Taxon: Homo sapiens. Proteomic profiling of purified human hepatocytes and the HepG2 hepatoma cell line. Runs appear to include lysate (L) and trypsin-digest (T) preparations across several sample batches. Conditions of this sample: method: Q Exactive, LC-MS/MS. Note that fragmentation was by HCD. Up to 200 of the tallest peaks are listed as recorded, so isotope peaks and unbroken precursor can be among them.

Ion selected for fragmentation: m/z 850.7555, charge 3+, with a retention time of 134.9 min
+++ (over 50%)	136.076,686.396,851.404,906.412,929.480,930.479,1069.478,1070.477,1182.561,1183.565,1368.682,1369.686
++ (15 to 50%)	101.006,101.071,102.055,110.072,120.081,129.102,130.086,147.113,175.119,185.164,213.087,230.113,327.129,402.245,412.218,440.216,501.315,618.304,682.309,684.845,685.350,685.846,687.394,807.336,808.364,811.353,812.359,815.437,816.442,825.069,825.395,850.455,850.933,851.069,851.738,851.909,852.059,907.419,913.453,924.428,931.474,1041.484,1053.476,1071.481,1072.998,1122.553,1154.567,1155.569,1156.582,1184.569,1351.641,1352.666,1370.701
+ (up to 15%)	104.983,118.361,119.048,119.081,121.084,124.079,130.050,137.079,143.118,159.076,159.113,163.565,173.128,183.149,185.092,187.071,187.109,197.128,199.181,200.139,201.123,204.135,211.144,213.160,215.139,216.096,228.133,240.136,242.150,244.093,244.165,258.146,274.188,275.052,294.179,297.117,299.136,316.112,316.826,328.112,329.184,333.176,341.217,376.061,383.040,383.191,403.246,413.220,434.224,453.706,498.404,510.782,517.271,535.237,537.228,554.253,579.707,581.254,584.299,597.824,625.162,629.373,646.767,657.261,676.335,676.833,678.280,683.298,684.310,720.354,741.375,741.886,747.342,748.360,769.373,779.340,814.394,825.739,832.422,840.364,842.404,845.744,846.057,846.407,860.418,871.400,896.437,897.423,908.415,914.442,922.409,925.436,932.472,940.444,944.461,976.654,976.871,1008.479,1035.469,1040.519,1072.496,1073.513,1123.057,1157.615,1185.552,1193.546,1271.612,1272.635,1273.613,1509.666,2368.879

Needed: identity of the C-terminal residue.
Arginine, R.

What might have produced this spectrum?
NFRMEEVYLPDNINEGQVQVR, 0.99

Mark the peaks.
175.119 → y1
274.188 → y2
402.245 → y3
501.315 → y4
629.373 → y5
686.396 → y6
815.437 → y7
929.480 → y8
1368.682 → y12
684.845 → y12²⁺
807.336 → b6
906.412 → b7
453.706 → b7²⁺
1069.478 → b8
535.237 → b8²⁺
1182.561 → b9
676.335 → y12-NH3²⁺
1041.484 → a8
1154.567 → a9
159.076 → int(EG-CO)
183.149 → int(LP-CO)
185.092 → int(PD-CO)
187.071 → int(EG)
200.139 → int(NI-CO)
211.144 → int(LP)
213.087 → int(PD)
216.096 → int(NE-CO)
228.133 → int(NI)
244.093 → int(NE)
327.129 → int(PDN)
440.216 → int(LPDN)
554.253 → int(PDNIN)
683.298 → int(PDNINE)
101.071 → imm(Q)
102.055 → imm(E)
120.081 → imm(F)
136.076 → imm(Y)
121.084 → imm(F)+i
137.079 → imm(Y)+i
403.246 → y3+i
685.350 → y12²⁺+i
685.846 → y12²⁺+2i
687.394 → y6+i
816.442 → y7+i
907.419 → b7+i
908.415 → b7+2i
930.479 → y8+i
931.474 → y8+2i
932.472 → y8+3i
1070.477 → b8+i
1071.481 → b8+2i
1155.569 → a9+i
1183.565 → b9+i
1184.569 → b9+2i
1369.686 → y12+i
1370.701 → y12+2i

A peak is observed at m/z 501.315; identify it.
What appears at m/z 501.315 is y4, namely the last 4 residues (VQVR), charge 1+.